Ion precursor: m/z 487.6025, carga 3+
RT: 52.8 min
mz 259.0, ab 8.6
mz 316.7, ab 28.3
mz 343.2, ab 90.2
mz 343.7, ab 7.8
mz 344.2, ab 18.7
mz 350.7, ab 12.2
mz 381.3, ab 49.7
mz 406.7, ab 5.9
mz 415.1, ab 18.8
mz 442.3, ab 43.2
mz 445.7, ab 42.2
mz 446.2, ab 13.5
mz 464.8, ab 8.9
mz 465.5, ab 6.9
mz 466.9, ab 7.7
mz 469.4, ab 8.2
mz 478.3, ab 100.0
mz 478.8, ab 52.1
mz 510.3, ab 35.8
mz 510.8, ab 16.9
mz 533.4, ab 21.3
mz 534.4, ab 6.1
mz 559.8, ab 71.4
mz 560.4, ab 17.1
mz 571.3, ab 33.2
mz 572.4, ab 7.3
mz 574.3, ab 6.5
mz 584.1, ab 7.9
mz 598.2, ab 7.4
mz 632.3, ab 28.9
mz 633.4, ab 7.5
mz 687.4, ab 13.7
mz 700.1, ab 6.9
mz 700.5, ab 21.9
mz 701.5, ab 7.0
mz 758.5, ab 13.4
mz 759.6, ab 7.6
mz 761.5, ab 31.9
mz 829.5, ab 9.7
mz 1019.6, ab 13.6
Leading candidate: (tmtpro)-EVVEEEVPAR
Est. probability: 0.99
Elemental formula: C57[13C]7H106N14[15N]2O22
Bonds covered: 6 of 9
Order not fixed by the main ion series: E1-V2, P8-R10
Interpreted peaks:
| m/z | ion |
|---|---|
| 343.2 | y3 |
| 350.7 | y6²⁺ |
| 381.3 | b4²⁺ |
| 415.1 | y7²⁺ |
| 442.3 | y4 |
| 445.7 | b5²⁺ |
| 464.8 | y8²⁺ |
| 510.3 | b6²⁺ |
| 533.4 | b2 |
| 534.4 | b2 13C |
| 559.8 | b7²⁺ |
| 571.3 | y5 |
| 572.4 | y5 13C |
| 632.3 | b3 |
| 633.4 | b3 13C |
| 700.5 | y6 |
| 701.5 | y6 13C |
| 761.5 | b4 |
| 829.5 | y7 |
| 1019.6 | b6 |

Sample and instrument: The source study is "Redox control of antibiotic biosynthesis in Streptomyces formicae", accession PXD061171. This sample is of Streptomyces formicae origin. Sample conditions: material: whole-cell biomass; medium: SFM agar; time: 5 days growth. The proteins underwent trypsin digestion. Instrument and fragmentation method: Orbitrap Eclipse, CID. MS2 resolution: low (0.5 m/z tolerance).